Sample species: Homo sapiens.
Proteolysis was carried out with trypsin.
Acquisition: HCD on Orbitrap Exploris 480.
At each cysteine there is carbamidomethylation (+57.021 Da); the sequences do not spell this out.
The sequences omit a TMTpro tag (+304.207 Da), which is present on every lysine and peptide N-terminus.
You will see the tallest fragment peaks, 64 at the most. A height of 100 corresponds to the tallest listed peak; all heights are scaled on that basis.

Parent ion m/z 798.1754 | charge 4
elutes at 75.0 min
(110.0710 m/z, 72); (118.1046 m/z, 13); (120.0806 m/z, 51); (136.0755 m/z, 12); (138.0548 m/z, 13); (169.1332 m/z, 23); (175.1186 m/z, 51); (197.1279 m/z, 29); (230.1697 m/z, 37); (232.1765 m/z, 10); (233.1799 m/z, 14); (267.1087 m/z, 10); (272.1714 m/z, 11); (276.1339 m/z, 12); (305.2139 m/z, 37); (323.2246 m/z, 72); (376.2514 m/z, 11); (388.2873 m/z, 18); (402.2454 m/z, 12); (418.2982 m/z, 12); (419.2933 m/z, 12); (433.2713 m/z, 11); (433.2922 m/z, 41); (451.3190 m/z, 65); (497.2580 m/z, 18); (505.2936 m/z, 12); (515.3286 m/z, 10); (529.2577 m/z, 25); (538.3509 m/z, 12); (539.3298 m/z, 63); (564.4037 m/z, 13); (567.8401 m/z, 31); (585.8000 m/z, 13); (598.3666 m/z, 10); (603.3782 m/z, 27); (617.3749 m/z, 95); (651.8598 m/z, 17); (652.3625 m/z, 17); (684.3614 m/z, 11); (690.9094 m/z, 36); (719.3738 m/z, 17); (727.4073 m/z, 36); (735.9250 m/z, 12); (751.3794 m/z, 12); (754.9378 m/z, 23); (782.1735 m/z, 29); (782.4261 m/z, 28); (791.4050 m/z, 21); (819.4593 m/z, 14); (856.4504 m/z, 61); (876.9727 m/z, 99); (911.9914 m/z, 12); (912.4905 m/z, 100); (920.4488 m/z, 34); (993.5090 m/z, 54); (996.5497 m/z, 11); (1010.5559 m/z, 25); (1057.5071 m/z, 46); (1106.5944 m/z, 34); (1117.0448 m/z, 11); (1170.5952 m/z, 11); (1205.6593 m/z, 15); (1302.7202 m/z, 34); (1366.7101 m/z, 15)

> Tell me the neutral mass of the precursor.
Computed: 3188.672 Da. Method: (m/z − 1.00728) × 4.

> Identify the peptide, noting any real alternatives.
QKPDGVFQEDAPVIHQ[Deamidated]EM[Oxidation]IGGLR
Match probability: 99%
Next best: none

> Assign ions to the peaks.
110.0710 H immonium, 120.0806 F immonium, 169.1332 int(PV-CO), 175.1186 y1, 197.1279 int(PV), 267.1087 int(HQ[Deamidated]), 276.1339 int(FQ), 305.2139 whole tag, 402.2454 y4, 433.2713 b1, 433.2922 b2^2, 497.2580 y9-CH4SO^2, 515.3286 y5, 529.2577 y9^2, 539.3298 b4^2, 567.8401 b5^2, 585.8000 y10^2, 598.3666 y6-CH4SO, 617.3749 b6^2, 690.9094 b7^2, 719.3738 y13^2, 727.4073 y7-CH4SO, 754.9378 b8^2, 782.1735 prec-CH4SO^4, 782.4261 prec-CH4SO^4 isotope, 791.4050 y7, 819.4593 b9^2, 856.4504 y8-CH4SO, 876.9727 b10^2, 912.4905 b11^2, 920.4488 y8, 993.5090 y9-CH4SO, 1010.5559 b13^2, 1057.5071 y9, 1106.5944 y10-CH4SO, 1170.5952 y10, 1205.6593 y11-CH4SO, 1302.7202 y12-CH4SO, 1366.7101 y12

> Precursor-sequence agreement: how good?
Expected m/z 798.1769; deviation -1.9 ppm.